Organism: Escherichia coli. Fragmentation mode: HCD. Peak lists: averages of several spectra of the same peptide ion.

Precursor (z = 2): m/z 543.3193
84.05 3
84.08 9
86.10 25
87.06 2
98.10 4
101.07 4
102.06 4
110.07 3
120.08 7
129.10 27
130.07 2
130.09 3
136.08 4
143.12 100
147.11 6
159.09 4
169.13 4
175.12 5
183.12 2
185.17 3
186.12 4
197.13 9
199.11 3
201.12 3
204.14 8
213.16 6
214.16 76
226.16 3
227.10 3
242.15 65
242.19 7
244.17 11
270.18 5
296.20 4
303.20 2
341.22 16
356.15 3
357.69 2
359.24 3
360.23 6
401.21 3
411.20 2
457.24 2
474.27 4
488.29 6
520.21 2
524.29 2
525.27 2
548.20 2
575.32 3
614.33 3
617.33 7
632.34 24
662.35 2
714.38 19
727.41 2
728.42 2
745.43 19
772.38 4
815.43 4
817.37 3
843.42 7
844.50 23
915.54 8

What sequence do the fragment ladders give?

Given a precursor m/z of 543.3193 and a charge of 2+, the neutral mass equals 1084.624 Da.

Series: y; read from: C-terminus; start: water plus a proton (19.018):
y1 147.11: +128.09 = K
y2 204.14: +57.03 = G
y3 303.20: +99.06 = V
y4 360.23: +57.03 = G
y5 474.27: +114.04 = N
y6 575.32: +101.05 = T
y7 632.34: +57.02 = G
y8 745.43: +113.09 = L/I
y9 844.50: +99.07 = V
y10 915.54: +71.04 = A
What remains between the final y ion and the whole peptide (MH+)? 170.09 = perhaps A + V, or G + L/I (order unknown)

b ions, from the N-terminus, starting at a proton (1.007):
b2 242.15: +241.14 = perhaps L/I + Q (order unknown)
b3 341.22: +99.07 = V

These singly charged ions give only part of the sequence: [gap 170.09]AVLGTNGVGK. L is written for L/I.

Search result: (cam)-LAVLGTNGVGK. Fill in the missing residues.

170.09 Da is (cam)-L, whose residues add up to 170.106.
Calculated mass 1084.624 Da; observed 1084.624 Da.

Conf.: almost certain, 99%
Matched peaks: a1+ at 143.12; a2+ at 214.16; b2+ at 242.15; y1-H2O+ at 129.10; imm. L/I at 86.10; y7+ at 632.34; y9+ at 844.50; y8+ at 745.43; b3+ at 341.22; imm. K-NH3 at 84.08; y2+ at 204.14; y10+ at 915.54; y4+ at 360.23; int(VL) at 213.16; y1+ at 147.11; int(VLG) at 270.18; y5+ at 474.27; y2-H2O+ at 186.12; y1-NH3+ at 130.09; y6+ at 575.32; int(VL-CO) at 185.17; y7-H2O+ at 614.33; imm. N at 87.06; y8-H2O+ at 727.41; y5-NH3+ at 457.24; y3+ at 303.20